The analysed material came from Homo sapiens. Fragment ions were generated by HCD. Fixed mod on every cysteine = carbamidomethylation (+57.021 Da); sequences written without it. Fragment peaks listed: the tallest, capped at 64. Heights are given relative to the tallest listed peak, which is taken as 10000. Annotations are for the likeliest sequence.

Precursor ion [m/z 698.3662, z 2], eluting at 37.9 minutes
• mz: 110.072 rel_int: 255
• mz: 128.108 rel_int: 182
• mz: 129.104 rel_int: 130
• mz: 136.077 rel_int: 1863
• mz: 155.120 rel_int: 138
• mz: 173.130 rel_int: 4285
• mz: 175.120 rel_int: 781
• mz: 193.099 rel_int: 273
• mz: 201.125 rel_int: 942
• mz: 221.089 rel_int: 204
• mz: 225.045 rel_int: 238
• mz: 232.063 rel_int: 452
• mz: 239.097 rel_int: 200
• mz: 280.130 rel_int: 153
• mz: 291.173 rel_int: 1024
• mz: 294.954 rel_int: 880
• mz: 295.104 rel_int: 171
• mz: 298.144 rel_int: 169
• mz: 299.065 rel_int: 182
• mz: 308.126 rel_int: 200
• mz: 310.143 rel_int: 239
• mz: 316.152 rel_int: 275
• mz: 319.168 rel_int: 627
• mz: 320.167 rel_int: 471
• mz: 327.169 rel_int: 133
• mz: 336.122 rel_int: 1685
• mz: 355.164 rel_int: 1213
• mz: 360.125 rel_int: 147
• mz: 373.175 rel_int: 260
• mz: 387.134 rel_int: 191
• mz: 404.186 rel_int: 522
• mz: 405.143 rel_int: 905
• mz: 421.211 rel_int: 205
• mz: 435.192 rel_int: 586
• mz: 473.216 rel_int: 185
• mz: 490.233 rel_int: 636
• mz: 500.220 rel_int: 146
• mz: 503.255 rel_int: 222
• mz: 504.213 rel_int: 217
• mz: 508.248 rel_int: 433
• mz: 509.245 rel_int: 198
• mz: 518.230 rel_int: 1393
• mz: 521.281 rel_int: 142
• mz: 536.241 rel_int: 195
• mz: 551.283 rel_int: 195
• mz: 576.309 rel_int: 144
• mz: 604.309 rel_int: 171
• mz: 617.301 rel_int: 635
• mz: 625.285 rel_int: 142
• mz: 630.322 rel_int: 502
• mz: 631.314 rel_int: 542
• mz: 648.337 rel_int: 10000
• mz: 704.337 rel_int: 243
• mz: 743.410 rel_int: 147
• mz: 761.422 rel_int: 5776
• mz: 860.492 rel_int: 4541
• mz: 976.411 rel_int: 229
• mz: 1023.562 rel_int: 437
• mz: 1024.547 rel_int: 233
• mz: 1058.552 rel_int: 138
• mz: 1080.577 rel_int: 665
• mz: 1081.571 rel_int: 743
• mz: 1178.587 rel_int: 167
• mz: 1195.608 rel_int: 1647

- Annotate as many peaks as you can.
  175.120 is y1, 551.283 is y5, 648.337 is y6, 761.422 is y7, 860.492 is y8, 1023.562 is y9, 1080.577 is y10, 1195.608 is y11, 201.125 is b2, 316.152 is b3, 373.175 is b4, 536.241 is b5, 630.322 is y6-H2O, 631.314 is y6-NH3, 743.410 is y7-H2O, 1178.587 is y11-NH3, 298.144 is b3-H2O, 355.164 is b4-H2O, 518.230 is b5-H2O, 617.301 is b6-H2O, 173.130 is a2, 508.248 is a5, 336.122 is int(DGY), 435.192 is int(DGYV), 136.077 is Y immonium, 1081.571 is y10 iso1

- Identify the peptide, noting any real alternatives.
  {"SIDGYVLPSSTTR": 0.99}

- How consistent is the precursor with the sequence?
  Against the calculated m/z of 698.3594, the error is +9.8 ppm.

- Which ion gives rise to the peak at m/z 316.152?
  For m/z 316.152, the assignment is b3: the first 3 residues (SID), charge 1+.

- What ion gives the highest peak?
  Ion y6 is the peak at m/z 648.337: the last 6 residues (PSSTTR), charge 1+.

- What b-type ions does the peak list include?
  b2, b3, b4 and b5.